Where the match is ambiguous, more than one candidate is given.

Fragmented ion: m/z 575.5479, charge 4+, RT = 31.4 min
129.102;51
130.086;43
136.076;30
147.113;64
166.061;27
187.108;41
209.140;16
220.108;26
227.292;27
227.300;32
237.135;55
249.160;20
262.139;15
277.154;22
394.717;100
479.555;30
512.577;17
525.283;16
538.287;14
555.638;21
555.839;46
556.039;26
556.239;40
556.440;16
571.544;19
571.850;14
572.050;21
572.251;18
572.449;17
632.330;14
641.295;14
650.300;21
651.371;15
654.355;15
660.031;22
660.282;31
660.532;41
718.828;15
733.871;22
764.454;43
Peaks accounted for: 147.113 -> y1, 262.139 -> y2, 538.287 -> y4, 651.371 -> y5, 764.454 -> y6, 650.300 -> b12(2+), 718.828 -> b13(2+), 479.555 -> b13(3+), 512.577 -> b14(3+), 129.102 -> y1-H2O, 130.086 -> y1-NH3, 641.295 -> b12-H2O(2+), 136.076 -> imm. Y
Call: SN(+0.98)HVSRTEVSSNHVLIYLDK 0.45; or SNHVSRTEVSSN(+0.98)HVLIYLDK 0.40
The fragments leave the site open.

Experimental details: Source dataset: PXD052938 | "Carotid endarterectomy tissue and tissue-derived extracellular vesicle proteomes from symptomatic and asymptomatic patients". The sample was obtained from Homo sapiens. For digestion, trypsin was used. The peptide ions were fragmented by HCD; the mass spectrometer was Orbitrap Exploris 480.